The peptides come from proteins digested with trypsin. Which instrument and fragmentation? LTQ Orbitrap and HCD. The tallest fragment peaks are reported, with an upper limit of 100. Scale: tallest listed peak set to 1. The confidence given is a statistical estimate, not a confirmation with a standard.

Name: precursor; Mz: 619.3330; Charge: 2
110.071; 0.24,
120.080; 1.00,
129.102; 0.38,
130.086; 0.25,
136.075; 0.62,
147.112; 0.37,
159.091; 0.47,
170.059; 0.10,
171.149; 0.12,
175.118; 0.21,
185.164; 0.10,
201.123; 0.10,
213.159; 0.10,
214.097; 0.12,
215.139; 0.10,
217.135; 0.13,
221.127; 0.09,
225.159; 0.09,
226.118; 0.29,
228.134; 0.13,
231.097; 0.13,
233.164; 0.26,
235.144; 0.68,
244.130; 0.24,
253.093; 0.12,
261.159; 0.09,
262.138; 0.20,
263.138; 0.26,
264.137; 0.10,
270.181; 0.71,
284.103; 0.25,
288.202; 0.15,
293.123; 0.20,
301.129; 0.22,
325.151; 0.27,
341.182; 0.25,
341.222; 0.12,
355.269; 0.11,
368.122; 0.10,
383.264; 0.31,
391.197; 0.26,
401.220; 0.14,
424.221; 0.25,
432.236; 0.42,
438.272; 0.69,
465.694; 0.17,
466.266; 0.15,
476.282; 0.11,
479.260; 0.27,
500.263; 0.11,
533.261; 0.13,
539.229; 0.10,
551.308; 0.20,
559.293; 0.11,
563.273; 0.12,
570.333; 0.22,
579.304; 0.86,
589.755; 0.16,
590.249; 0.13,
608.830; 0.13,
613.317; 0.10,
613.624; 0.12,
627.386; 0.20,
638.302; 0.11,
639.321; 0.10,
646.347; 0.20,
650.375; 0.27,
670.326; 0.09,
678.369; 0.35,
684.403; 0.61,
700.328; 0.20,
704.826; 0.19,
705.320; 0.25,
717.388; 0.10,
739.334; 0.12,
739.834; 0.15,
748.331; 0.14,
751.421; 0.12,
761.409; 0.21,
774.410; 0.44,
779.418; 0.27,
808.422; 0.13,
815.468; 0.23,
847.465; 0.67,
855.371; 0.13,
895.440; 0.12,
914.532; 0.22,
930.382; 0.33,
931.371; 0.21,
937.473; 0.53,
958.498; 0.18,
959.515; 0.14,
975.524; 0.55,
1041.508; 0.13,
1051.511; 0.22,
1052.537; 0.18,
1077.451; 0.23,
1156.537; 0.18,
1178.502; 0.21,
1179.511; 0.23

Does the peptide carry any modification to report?
Nope.

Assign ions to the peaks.
  175.118 y1 +R
  288.202 y2 +L
  627.386 y5 +PEL
  684.403 y6 +G
  847.465 y7 +Y
  975.524 y8 +Q
  263.138 b2 +YV
  391.197 b3 +Q
  958.498 y8-NH3
  479.260 y8-H2O^2+
  235.144 a2
  136.075 immonium Y

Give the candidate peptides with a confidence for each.
YVQYGPELLR
How sure: 0.99
Next best: nothing close
Likely also present: RGFAFVTFDDHDSVDK (3+, m/z 619.29): y1 147.112, y2 262.138, b4 432.236, b5 579.304, b6 678.369, y6 700.328, b7 779.418, y8 930.382, b9 1041.508, y9 1077.451, b10 1156.537